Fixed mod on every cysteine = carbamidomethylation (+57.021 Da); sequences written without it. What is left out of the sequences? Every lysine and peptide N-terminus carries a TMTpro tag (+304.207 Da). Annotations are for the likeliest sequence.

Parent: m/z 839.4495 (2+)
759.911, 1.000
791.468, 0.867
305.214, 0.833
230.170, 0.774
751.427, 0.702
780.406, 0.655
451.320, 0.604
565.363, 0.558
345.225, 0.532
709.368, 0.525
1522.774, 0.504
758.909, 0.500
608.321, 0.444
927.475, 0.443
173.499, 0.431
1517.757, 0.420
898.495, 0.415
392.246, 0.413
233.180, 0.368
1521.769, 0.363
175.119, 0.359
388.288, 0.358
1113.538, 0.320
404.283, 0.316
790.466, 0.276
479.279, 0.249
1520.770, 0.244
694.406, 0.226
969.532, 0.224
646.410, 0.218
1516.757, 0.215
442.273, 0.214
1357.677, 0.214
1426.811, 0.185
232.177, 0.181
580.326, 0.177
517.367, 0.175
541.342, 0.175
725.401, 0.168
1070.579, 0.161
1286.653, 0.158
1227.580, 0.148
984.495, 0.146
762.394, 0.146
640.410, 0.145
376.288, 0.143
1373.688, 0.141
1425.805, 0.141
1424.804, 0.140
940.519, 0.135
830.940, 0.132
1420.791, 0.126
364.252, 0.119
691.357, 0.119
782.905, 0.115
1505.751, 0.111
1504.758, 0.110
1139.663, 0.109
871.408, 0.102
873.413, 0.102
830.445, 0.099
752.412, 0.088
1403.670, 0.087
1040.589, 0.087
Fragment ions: y1 (451.32), y2 (565.36), y3 (694.41), y4 (751.43), y5 (898.50), y6 (969.53), y7 (1070.58), y9 (1286.65), b1 (392.25), b2 (479.28), b3 (608.32), b4 (709.37), b5 (780.41), b6 (927.48), b7 (984.50), b8 (1113.54), b9 (1227.58), b4-H2O (691.36), b5-H2O (762.39), a1 (364.25), a3 (580.33), a5 (752.41), parent-H2O++ (830.45), parent-NH3++ (830.94), whole tag (305.21)
First choice: SSETAFGENK
Assignment confidence: very high, 99%
Chemical formula: C60[13C]14H118N14[15N]4O25; Calculated mass: 1676.8867 Da; Precursor mass error: -1.3 ppm; Cleavages seen: 9 of 9; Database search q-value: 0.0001; Order taken from the database: none

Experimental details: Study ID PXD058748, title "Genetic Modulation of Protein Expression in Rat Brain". Sampled organism(s): Rattus norvegicus. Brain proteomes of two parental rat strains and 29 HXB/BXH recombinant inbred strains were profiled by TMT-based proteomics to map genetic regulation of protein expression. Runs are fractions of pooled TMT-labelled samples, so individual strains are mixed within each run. Recorded for this sample: material: whole brain. Digestion protease: trypsin. For these measurements the instrument was Orbitrap Fusion and fragmentation was done by HCD.